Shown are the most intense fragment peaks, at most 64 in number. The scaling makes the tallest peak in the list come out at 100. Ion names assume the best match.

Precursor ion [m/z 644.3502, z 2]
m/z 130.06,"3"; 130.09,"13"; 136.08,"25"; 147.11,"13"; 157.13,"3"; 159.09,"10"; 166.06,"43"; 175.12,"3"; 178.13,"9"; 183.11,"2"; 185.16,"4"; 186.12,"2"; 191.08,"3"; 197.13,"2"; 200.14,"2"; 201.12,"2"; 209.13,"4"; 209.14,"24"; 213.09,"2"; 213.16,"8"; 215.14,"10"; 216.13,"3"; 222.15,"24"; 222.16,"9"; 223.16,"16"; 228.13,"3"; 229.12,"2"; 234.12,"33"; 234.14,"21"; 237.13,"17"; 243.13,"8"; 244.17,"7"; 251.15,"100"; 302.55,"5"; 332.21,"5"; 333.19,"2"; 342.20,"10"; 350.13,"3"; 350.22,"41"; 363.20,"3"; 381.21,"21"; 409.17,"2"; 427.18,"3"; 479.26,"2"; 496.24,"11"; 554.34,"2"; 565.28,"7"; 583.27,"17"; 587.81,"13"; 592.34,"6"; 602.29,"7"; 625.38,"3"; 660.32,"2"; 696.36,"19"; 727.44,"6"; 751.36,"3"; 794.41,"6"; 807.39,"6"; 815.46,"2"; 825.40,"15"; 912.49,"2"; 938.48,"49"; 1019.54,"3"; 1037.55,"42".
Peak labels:
  130.09 y1-NH3+
  147.11 y1+
  183.11 int. LS-H2O
  185.16 int. VL-CO
  201.12 int. LS
  209.14 int. HV-CO
  213.16 int. VL
  215.14 int. LE-CO
  216.13 y2-H2O+
  223.16 a2+
  234.14 y2+
  237.13 int. HV
  243.13 int. LE
  251.15 b2+
  332.21 b3-H2O+
  342.20 int. VLE
  350.13 int. SDF
  350.22 b3+
  363.20 y3-H2O+
  381.21 y3+
  479.26 int. HVLE
  496.24 y4+
  583.27 y5+
  587.81 y10++
  592.34 b5+
  696.36 y6+
  807.39 y7-H2O+
  825.40 y7+
  938.48 y8+
  1019.54 y9-H2O+
  1037.55 y9+
Proposed peptides:
1. IHVLELSDFSK [0.99]
Modified residues: none
Precursor mass error: -0.9 ppm
Explained intensity: 68%
Cleavages seen: 10 of 10
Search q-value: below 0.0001
From protein: Ribosomal RNA small subunit methyltransferase G (KK1_018808, A0A151TAZ8)
Location: 254-264
Precursor neutral mass: 1286.686 Da

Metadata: The sample was obtained from Cajanus cajan. Experimental condition: material: leaf. Enzyme used for proteolysis: trypsin. The spectra were recorded on Q Exactive HF.